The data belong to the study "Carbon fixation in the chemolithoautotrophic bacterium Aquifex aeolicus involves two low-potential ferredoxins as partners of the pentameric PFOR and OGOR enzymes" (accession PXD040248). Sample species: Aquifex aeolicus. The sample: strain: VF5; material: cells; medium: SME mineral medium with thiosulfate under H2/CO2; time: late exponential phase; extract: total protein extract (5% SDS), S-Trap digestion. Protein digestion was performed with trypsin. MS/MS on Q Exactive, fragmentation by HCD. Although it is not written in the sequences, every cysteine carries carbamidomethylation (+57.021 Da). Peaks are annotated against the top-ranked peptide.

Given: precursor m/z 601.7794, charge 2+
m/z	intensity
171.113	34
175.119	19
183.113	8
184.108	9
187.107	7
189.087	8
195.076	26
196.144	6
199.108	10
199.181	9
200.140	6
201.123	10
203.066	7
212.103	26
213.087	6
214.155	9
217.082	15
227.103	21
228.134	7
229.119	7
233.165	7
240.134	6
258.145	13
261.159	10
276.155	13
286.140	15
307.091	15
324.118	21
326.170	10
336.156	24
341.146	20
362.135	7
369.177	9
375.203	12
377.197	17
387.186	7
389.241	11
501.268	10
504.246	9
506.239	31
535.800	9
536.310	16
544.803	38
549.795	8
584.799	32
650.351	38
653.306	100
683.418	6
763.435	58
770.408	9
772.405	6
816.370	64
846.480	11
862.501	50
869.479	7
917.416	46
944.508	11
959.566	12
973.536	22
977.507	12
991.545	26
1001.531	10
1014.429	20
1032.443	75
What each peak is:
- 175.119: y1 +R
- 377.197: y3 +MA
- 506.239: y4 +E
- 653.306: y5 +F
- 816.370: y6 +Y
- 917.416: y7 +T
- 1032.443: y8 +D
- 171.113: b2 +GL
- 286.140: b3 +D
- 387.186: b4 +T
- 1014.429: y8-H2O
- 369.177: b4-H2O
- 258.145: a3
Proposed peptide: GLDTYFEMAR (confident, 99%)
Theoretical neutral mass: 1201.5438 Da
Precursor mass error: +0.4 ppm
Matched intensity: 37%
Cleavages seen: 7 of 9
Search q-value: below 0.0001
Source protein: 5-methyltetrahydropteroyltriglutamate--homocysteine methyltransferase (metE, O67606)
Organism: Aquifex aeolicus
Neutral mass: 1201.544 Da
Likely also present: NPEVLNFLEK [z=2] - b2 212.103, y2 276.155, b3 341.146, y3 389.241, y4 536.310, y5 650.351, y6 763.435, y7 862.501, y8 991.545